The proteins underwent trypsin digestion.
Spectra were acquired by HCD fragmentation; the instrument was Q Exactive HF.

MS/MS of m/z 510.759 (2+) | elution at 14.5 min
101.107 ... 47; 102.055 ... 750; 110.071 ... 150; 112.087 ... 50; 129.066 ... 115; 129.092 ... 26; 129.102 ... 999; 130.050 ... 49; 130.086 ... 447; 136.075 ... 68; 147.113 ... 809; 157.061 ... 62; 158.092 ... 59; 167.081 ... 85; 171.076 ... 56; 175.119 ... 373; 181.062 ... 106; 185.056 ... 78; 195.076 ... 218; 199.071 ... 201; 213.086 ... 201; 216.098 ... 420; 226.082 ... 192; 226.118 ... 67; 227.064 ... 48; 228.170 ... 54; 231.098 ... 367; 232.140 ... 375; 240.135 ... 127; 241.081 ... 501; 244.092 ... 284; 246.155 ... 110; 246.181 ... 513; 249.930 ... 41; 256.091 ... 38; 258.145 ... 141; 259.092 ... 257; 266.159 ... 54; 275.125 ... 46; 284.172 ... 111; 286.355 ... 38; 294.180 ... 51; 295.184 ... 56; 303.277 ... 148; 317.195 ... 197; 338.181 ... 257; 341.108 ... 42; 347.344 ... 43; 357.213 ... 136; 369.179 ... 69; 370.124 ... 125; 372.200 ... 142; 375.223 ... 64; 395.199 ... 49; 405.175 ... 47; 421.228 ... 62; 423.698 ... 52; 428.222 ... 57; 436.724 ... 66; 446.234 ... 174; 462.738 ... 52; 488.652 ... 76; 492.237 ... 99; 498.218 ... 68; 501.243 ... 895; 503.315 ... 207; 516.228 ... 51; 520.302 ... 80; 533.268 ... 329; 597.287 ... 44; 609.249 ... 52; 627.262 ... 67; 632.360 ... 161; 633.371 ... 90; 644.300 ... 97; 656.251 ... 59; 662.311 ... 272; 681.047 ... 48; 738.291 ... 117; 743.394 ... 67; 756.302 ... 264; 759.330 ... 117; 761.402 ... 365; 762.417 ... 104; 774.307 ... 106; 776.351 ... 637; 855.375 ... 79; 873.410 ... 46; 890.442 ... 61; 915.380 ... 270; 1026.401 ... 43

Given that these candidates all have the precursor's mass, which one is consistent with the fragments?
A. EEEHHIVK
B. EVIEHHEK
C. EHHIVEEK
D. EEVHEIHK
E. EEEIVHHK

E = EEEIVHHK. Counting the matched b and y ions gives 7 for A, 2 for B, 2 for C, 6 for D and 10 for E.

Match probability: 99%
Interpreted peaks: y1 147.113, y2 284.172, y3 421.228, y4 520.302, y5 633.371, y5++ 317.195, y6 762.417, y7++ 446.234, b2 259.092, b6++ 369.179, y1-H2O 129.102, y1-NH3 130.086, y2-H2O 266.159, b2-H2O 241.081, b3-H2O 370.124, a1 102.055, a2 231.098, immonium K 101.107, immonium H 110.071